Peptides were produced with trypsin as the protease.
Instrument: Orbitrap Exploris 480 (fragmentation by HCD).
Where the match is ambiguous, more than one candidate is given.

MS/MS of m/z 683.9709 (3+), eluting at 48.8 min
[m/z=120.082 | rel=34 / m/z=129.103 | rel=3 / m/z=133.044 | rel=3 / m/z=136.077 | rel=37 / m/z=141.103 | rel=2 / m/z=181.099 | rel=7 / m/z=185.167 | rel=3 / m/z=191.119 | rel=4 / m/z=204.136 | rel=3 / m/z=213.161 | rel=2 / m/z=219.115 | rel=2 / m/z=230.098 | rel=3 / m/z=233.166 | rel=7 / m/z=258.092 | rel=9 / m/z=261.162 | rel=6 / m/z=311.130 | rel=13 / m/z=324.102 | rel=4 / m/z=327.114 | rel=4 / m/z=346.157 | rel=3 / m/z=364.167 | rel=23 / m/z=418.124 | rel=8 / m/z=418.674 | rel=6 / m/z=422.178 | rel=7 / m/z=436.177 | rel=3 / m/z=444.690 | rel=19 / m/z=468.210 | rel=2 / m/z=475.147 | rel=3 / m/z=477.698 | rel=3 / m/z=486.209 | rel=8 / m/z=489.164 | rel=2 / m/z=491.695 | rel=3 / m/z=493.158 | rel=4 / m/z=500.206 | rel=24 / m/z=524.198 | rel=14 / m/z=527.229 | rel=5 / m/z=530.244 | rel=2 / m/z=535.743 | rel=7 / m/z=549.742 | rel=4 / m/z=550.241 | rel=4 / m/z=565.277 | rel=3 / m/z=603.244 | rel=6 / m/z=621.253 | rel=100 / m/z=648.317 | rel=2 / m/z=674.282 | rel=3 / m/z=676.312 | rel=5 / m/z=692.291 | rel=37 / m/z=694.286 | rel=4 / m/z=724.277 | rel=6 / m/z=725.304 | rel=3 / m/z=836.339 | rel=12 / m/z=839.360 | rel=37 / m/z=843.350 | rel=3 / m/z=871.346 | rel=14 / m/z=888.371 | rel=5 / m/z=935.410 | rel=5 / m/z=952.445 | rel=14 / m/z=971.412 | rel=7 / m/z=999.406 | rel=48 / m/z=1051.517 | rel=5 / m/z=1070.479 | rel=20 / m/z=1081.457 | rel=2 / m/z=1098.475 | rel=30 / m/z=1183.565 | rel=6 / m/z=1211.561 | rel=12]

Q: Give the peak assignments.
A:
F immonium: 120.082
y1-18: 129.103
C(cam) immonium: 133.044
Y immonium: 136.077
internal VL-28: 185.167
internal FA-28: 191.119
y2: 204.136
internal VL: 213.161
internal FA: 219.115
internal PC[+57.0215]-28: 230.098
internal LF-28: 233.166
internal PC[+57.0215]: 258.092
internal LF: 261.162
y5^2: 311.130
b2: 324.102
y3-18: 346.157
y3: 364.167
internal PC[+57.0215]C[+57.0215]: 418.124
b6^2: 436.177
y8-17^2: 468.210
internal PC[+57.0215]C[+57.0215]G: 475.147
internal APC[+57.0215]C[+57.0215]: 489.164
b7-17^2: 491.695
b7^2: 500.206
y4: 524.198
b8^2: 549.742
b8^2+i: 550.241
y5: 621.253
y6: 692.291
b5: 724.277
y7: 839.360
a6: 843.350
b6: 871.346
y8-17: 935.410
y8: 952.445
a7: 971.412
b7: 999.406
y9: 1051.517
a8: 1070.479
b8-17: 1081.457
b8: 1098.475
a9: 1183.565
b9: 1211.561

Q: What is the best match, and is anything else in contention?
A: YC[+57.0215]ERDFQVLFAPC[+57.0215]C[+57.0215]GK
Probability: 0.99

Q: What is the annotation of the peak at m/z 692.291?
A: The m/z 692.291 peak is y6, meaning the last 6 residues (APCCGK), charge 1+.

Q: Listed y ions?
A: y2, y3, y4, y5, y6, y7, y8 and y9.

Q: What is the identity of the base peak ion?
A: m/z 621.253 is identified as y5, representing the last 5 residues (PCCGK), charge 1+.

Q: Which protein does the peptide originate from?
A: LIM domain-containing protein (LOC113496330, A0A7E5VSH9), residues 62 to 77.